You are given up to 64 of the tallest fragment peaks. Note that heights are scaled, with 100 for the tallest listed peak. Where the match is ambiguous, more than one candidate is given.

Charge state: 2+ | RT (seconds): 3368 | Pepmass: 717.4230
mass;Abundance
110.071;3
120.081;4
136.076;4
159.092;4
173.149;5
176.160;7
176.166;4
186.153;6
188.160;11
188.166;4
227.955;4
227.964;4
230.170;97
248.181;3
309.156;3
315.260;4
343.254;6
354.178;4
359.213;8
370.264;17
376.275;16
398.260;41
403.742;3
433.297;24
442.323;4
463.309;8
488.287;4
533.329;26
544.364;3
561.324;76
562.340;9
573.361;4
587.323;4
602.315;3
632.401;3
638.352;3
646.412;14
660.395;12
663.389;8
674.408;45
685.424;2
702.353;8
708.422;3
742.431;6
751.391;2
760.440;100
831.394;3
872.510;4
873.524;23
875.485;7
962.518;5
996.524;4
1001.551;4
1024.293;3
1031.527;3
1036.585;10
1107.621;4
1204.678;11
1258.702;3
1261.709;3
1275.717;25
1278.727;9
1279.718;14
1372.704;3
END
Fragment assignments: 376.275 (y(1)); 433.297 (y(2)); 562.340 (y(3)); 663.389 (y(4)); 760.440 (y(5)); 873.524 (y(6)); 1036.585 (y(7)); 1107.621 (y(8)); 398.260 (b(2)); 561.324 (b(3)); 674.408 (b(4)); 872.510 (b(6)); 1001.551 (b(7)); 742.431 (y(5)-H2O); 370.264 (a(2)); 533.329 (a(3)); 646.412 (a(4)); 708.422 (parent-H2O^2); 136.076 (imm. Y); 230.170 (cleaved tag)
Putative peptide: (+229.16)-PAYLPTEGK(+229.16)
Estimated confidence: 0.99
Elemental formula: C61[13C]8H110N12[15N]2O18
Monoisotopic mass: 1432.8332 Da
Error: -1.2 ppm
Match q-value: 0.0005
Source protein: Alpha-actinin, sarcomeric (Actn, P18091)
Residues: 383-391
Organism: Drosophila melanogaster
Precursor neutral mass: 1432.831 Da
Stretches of unproven order: none

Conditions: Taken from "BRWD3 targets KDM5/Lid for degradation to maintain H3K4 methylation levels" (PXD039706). Species: Drosophila melanogaster. Sample details: material: embryos; time: 18-24 h after egg laying; extract: anti-HA immunoprecipitation; mixed conditions: BRWD3-HA IP and Oregon-R control IP, 3 replicates each. Enzyme used for proteolysis: trypsin. Acquisition details: instrument Orbitrap Fusion, fragmentation HCD.